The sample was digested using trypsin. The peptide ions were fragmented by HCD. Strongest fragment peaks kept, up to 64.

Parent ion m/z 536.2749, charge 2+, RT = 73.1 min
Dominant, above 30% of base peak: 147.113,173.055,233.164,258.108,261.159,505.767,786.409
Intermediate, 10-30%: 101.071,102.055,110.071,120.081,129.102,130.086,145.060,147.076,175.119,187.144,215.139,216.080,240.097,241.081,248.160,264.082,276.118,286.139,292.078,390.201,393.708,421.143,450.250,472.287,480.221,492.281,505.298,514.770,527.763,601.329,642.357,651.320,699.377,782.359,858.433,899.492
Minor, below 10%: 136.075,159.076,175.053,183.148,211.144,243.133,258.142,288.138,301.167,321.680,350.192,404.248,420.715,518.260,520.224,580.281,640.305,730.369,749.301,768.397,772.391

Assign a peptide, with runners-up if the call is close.
[+43.0058]-EISGHTSGIK (0.99)

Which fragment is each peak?
173.055 -> b1 | 786.409 -> y8 | 147.113 -> y1 | 699.377 -> y7 | 393.708 -> y8 2+ | 145.060 -> a1 | 129.102 -> y1-H2O | 450.250 -> y9 2+ | 102.055 -> immonium E | 286.139 -> b2 | 899.492 -> y9 | 527.763 -> p-NH3 2+ | 130.086 -> y1-NH3 | 505.298 -> y5 | 110.071 -> immonium H | 642.357 -> y6 | 321.680 -> y6 2+ | 350.192 -> y7 2+ | 404.248 -> y4 | 258.142 -> a2 | 768.397 -> y8-H2O

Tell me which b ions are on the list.
b1 and b2.

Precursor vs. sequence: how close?
The deviation from the calculated m/z of 536.2751 is -0.4 ppm.

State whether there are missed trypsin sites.
No.

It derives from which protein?
Serine-threonine kinase receptor-associated protein (STRAP, Q9Y3F4), residues 138 to 147.